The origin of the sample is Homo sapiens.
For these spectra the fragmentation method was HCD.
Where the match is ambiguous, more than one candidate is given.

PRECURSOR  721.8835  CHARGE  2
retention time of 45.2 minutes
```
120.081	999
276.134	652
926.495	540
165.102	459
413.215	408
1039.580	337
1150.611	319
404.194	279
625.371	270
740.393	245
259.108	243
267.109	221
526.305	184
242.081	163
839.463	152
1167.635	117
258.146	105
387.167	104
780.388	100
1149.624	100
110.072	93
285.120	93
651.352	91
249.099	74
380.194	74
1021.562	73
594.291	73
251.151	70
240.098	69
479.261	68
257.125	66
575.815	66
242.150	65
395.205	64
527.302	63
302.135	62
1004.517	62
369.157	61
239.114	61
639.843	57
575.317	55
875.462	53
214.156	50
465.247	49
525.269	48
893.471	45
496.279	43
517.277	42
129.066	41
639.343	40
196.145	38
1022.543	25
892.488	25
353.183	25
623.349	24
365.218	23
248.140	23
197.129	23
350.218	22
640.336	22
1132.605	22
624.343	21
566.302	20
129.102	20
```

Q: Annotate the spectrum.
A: y3 at 413.215, y4 at 526.305, y5 at 625.371, y6 at 740.393, y7 at 839.463, y8 at 926.495, y9 at 1039.580, b2 at 276.134, b3 at 404.194, b4 at 517.277, y1-H2O at 129.102, y2-H2O at 258.146, y3-H2O at 395.205, y9-H2O at 1021.562, y9-NH3 at 1022.543, y10-NH3^2+ at 575.815, y11-H2O^2+ at 639.343, y11-NH3^2+ at 639.843, b2-NH3 at 259.108, b3-NH3 at 387.167, a2 at 248.140, internal QL-CO at 214.156, internal HE-CO at 239.114, internal QL at 242.150, internal HE-H2O at 249.099, internal LH at 251.151, internal QQ at 257.125, internal HE at 267.109, internal SVD at 302.135, internal VLH at 350.218, internal LHE at 380.194, internal DVLH at 465.247, internal VLHE at 479.261, imm(H) at 110.072, imm(F) at 120.081

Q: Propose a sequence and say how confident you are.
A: FQQLSVDVLHEK (very strong, 99%)